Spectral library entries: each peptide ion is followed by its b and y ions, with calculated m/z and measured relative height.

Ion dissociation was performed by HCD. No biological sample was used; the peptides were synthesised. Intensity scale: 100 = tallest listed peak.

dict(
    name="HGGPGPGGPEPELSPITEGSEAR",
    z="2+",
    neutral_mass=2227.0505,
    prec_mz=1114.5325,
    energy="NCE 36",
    mz=[175.119, 195.088, 246.156, 252.109, 375.199, 406.183, 503.236, 519.252, 560.258, 617.279, 648.295, 693.349, 714.332, 749.342, 843.374, 862.427, 863.418, 911.945, 940.455, 959.479, 988.982, 1017.492, 1046.003, 1046.511, 1069.470, 1159.595, 1182.554, 1269.586, 1288.638, 1385.691, 1514.733, 1611.786, 1668.807, 1725.829, 1822.882, 1879.903, 1976.956],
    intensity=[18, 24, 29, 15, 3, 24, 4, 37, 9, 13, 13, 4, 5, 17, 26, 3, 3, 17, 5, 51, 29, 17, 4, 39, 6, 25, 4, 7, 6, 100, 4, 32, 14, 8, 13, 6, 3],
    ann=["y1+", "b2+", "y2+", "b3+", "y3+", "b5+", "b6+", "y5+", "b7+", "b8+", "y6+", "y13++", "b9+", "y7+", "b10+", "y8+", "y17++", "y18++", "y19++", "y9+", "y20++", "y21++", "y22++", "y10+", "b12+", "y11+", "b13+", "b14+", "y12+", "y13+", "y14+", "y15+", "y16+", "y17+", "y18+", "y19+", "y20+"]
)

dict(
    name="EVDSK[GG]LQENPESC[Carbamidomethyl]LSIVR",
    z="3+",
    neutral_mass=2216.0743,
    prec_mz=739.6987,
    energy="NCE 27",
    mz=[175.119, 229.118, 274.187, 344.145, 387.271, 474.303, 530.776, 587.388, 587.798, 652.319, 673.315, 747.418, 786.399, 834.450, 914.458, 963.493, 1043.500, 1044.523, 1060.546, 1157.543, 1174.589, 1303.631],
    intensity=[29, 18, 15, 5, 13, 44, 73, 29, 6, 4, 6, 31, 11, 100, 10, 27, 11, 15, 88, 12, 16, 5],
    ann=["y1+", "b2+", "y2+", "b3+", "y3+", "y4+", "y9++", "y5+", "y10++", "y11++", "b5+", "y6+", "b6+", "y7+", "b7+", "y8+", "b8+", "y17++", "y9+", "b9+", "y10+", "y11+"]
)

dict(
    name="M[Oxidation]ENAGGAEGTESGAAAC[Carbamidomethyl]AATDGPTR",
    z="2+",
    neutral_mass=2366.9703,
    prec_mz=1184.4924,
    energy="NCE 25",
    mz=[175.119, 277.085, 373.219, 391.128, 430.241, 462.165, 519.187, 545.268, 646.315, 647.245, 717.353, 776.288, 788.390, 934.357, 948.420, 953.913, 989.432, 1019.457, 1046.453, 1063.400, 1090.495, 1150.432, 1161.532, 1207.453, 1218.553, 1278.490, 1305.585, 1349.527, 1420.564, 1434.628, 1535.675, 1580.595, 1592.697, 1651.632, 1721.740, 1722.669, 1906.820, 1938.744],
    intensity=[9, 20, 10, 30, 100, 49, 20, 33, 72, 24, 42, 40, 43, 7, 76, 10, 20, 80, 38, 27, 75, 18, 30, 10, 54, 25, 75, 31, 28, 35, 21, 9, 79, 8, 51, 24, 42, 24],
    ann=["y1+", "b2+", "y3+", "b3+", "y4+", "b4+", "b5+", "y5+", "y6+", "b7+", "y7+", "b8+", "y8+", "b10+", "y9+", "y21++", "y22++", "y10+", "y23++", "b11+", "y11+", "b12+", "y12+", "b13+", "y13+", "b14+", "y14+", "b15+", "b16+", "y15+", "y16+", "b17+", "y17+", "b18+", "y18+", "b19+", "y21+", "b21+"]
)

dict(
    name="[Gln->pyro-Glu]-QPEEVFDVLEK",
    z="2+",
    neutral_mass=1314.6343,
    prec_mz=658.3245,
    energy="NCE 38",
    mz=[147.113, 209.092, 276.155, 338.135, 389.239, 467.177, 488.308, 566.246, 603.335, 750.403, 849.472, 978.514, 1107.557],
    intensity=[42, 91, 52, 100, 70, 42, 44, 10, 37, 66, 19, 4, 3],
    ann=["y1+", "b2+", "y2+", "b3+", "y3+", "b4+", "y4+", "b5+", "y5+", "y6+", "y7+", "y8+", "y9+"]
)

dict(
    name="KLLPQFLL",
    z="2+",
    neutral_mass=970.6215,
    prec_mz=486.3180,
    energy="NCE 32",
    mz=[132.102, 242.186, 245.186, 290.694, 355.270, 452.323, 580.382, 617.366, 727.450, 840.534],
    intensity=[37, 5, 19, 14, 41, 5, 71, 18, 100, 20],
    ann=["y1+", "b2+", "y2+", "b5++", "b3+", "b4+", "b5+", "y5+", "b6+", "b7+"]
)

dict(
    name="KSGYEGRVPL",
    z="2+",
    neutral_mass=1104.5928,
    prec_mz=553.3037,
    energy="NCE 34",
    mz=[216.134, 229.155, 273.156, 328.223, 389.696, 436.219, 439.230, 484.324, 487.756, 541.346, 565.262, 670.388, 778.384, 833.452, 877.453, 890.473, 977.505],
    intensity=[11, 35, 2, 2, 6, 2, 3, 1, 4, 27, 3, 20, 4, 11, 5, 51, 100],
    ann=["b2+", "y2+", "b3+", "y3+", "b7++", "b4+", "b8++", "y4+", "b9++", "y5+", "b5+", "y6+", "b7+", "y7+", "b8+", "y8+", "y9+"]
)

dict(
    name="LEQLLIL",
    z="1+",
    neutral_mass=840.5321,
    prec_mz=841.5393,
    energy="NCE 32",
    mz=[243.134, 245.186, 371.193, 484.277, 597.361, 710.445],
    intensity=[22, 5, 100, 59, 34, 4],
    ann=["b2+", "y2+", "b3+", "b4+", "b5+", "b6+"]
)

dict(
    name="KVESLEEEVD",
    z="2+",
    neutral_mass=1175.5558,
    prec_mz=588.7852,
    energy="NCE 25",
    mz=[134.045, 228.171, 233.113, 343.690, 357.213, 362.156, 408.211, 444.245, 472.732, 491.198, 522.266, 557.329, 620.241, 686.372, 815.415, 944.457, 1043.526],
    intensity=[9, 1, 19, 1, 5, 1, 4, 1, 18, 1, 5, 8, 1, 14, 17, 100, 12],
    ann=["y1+", "b2+", "y2+", "b6++", "b3+", "y3+", "b7++", "b4+", "b8++", "y4+", "b9++", "b5+", "y5+", "b6+", "b7+", "b8+", "b9+"]
)

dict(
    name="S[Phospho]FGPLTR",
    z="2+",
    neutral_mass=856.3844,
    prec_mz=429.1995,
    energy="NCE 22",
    mz=[175.119, 243.655, 272.166, 276.167, 315.074, 345.700, 372.096, 389.251, 486.303, 543.325, 690.393],
    intensity=[2, 34, 10, 3, 7, 2, 6, 2, 100, 52, 7],
    ann=["y1+", "y4++", "y5++", "y2+", "b2+", "y6++", "b3+", "y3+", "y4+", "y5+", "y6+"]
)

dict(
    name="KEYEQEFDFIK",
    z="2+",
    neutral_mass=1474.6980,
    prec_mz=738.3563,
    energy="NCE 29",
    mz=[147.113, 258.145, 260.197, 407.265, 421.208, 522.292, 550.251, 669.361, 798.403, 807.352, 926.462, 1055.504, 1069.447, 1216.516, 1218.568, 1329.600, 1347.610],
    intensity=[67, 30, 32, 21, 8, 10, 7, 11, 12, 8, 22, 22, 58, 53, 100, 45, 70],
    ann=["y1+", "b2+", "y2+", "y3+", "b3+", "y4+", "b4+", "y5+", "y6+", "b6+", "y7+", "y8+", "b8+", "b9+", "y9+", "b10+", "y10+"]
)

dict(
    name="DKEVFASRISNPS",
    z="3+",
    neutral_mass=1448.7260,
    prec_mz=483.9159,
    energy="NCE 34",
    mz=[106.050, 203.103, 244.129, 317.146, 373.172, 467.243, 472.240, 523.785, 567.301, 619.309, 624.323, 673.363, 690.346, 760.395, 831.432, 933.479],
    intensity=[10, 100, 26, 1, 29, 14, 28, 6, 14, 6, 21, 1, 3, 2, 2, 2],
    ann=["y1+", "y2+", "b2+", "y3+", "b3+", "b8++", "b4+", "b9++", "b10++", "b5+", "b11++", "y6+", "b6+", "y7+", "y8+", "b8+"]
)

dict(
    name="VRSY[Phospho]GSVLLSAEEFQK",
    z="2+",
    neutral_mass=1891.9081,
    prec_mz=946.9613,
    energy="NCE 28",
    mz=[147.113, 256.177, 275.171, 422.240, 551.282, 680.325, 736.345, 751.362, 829.360, 838.394, 942.444, 951.478, 1055.529, 1064.562, 1342.640, 1471.683, 1618.751, 1637.746, 1746.810],
    intensity=[16, 15, 35, 41, 19, 13, 13, 16, 34, 65, 61, 18, 100, 17, 46, 37, 30, 13, 15],
    ann=["y1+", "b2+", "y2+", "y3+", "y4+", "y5+", "b13++", "y6+", "b7+", "y7+", "b8+", "y8+", "b9+", "y9+", "b12+", "b13+", "b14+", "y14+", "b15+"]
)

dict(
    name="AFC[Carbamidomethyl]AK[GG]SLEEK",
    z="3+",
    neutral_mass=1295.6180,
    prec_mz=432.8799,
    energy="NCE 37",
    mz=[147.113, 219.113, 276.155, 379.143, 405.198, 450.181, 518.282, 605.314, 847.452, 918.489, 1021.477],
    intensity=[53, 21, 58, 20, 25, 3, 27, 100, 15, 11, 4],
    ann=["y1+", "b2+", "y2+", "b3+", "y3+", "b4+", "y4+", "y5+", "y6+", "y7+", "b8+"]
)